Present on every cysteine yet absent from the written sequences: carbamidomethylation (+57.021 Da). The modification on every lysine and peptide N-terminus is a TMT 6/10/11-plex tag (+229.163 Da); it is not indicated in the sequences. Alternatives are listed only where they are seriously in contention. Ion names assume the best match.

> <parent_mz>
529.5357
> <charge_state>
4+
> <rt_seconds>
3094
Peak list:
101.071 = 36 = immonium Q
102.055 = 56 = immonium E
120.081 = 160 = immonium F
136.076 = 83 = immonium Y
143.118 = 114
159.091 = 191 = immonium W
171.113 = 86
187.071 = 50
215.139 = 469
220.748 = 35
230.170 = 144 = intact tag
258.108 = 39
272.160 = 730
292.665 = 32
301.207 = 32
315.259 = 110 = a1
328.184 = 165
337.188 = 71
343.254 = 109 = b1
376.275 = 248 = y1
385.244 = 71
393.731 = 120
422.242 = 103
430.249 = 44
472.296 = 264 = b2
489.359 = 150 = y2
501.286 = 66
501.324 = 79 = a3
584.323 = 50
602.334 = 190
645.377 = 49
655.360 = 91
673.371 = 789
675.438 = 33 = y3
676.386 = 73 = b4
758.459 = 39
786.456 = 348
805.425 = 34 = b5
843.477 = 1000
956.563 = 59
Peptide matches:
* IEGFEQSYQEWLK (firm, 99%)
Elemental formula: C93[13C]8H149N19[15N]2O28
Calculated monoisotopic mass: 2114.1090 Da
Backbone bonds with an ion: 7 of 12
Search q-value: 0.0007
Observed mass: 2114.114 Da
Order not shown by the fragments: G3-F4, Q6-E10

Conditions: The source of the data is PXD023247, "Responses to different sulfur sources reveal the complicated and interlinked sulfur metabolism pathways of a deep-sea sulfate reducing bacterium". The biological material was derived from Oceanidesulfovibrio marinus. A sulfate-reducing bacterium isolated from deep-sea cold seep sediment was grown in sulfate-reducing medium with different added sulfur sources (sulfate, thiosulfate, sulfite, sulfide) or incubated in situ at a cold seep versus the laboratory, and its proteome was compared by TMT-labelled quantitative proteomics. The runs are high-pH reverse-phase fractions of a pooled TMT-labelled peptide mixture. Recorded for this sample: run type: fraction series; strain: CS1; material: cells. The protease used was trypsin. These are HCD spectra acquired on Q Exactive Plus.